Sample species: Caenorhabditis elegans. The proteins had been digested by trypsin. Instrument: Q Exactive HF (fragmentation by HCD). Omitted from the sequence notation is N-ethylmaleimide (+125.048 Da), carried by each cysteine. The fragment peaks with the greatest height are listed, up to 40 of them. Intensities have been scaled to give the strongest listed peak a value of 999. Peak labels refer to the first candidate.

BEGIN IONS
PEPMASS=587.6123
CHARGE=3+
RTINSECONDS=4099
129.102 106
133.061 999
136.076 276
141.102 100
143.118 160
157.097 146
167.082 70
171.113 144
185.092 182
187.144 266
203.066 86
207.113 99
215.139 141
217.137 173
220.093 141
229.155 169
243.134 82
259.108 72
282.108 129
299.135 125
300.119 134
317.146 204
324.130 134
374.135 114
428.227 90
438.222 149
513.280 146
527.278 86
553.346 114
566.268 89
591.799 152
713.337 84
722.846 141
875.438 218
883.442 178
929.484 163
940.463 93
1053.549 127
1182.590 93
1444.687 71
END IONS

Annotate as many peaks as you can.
[(133.061, "y1"), (220.093, "y2"), (317.146, "y3"), (324.130, "b3"), (566.268, "b4"), (713.337, "b5"), (883.442, "b7"), (940.463, "b8"), (1053.549, "b9"), (527.278, "b9(2+)"), (1182.590, "b10"), (591.799, "b10(2+)"), (1444.687, "b12"), (722.846, "b12(2+)"), (203.066, "y2-17"), (299.135, "y3-18"), (300.119, "y3-17"), (143.118, "internal GL-28"), (157.097, "internal PS-28"), (167.082, "internal PS-18"), (171.113, "internal GL"), (185.092, "internal PS"), (215.139, "internal LE-28"), (243.134, "internal LE")]

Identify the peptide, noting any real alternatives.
{"DAHK(gg)FGLGLEFDPSN": "secure, 99%"}

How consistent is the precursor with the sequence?
Theory gives m/z 587.6128; the error is then -0.8 ppm.

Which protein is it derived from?
Probable voltage-dependent anion-selective channel (vdac-1, Q21752), residues 269 to 283.

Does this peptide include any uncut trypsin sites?
There are none.

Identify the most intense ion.
What appears at m/z 133.061 is y1, namely the last residue (N), charge 1+.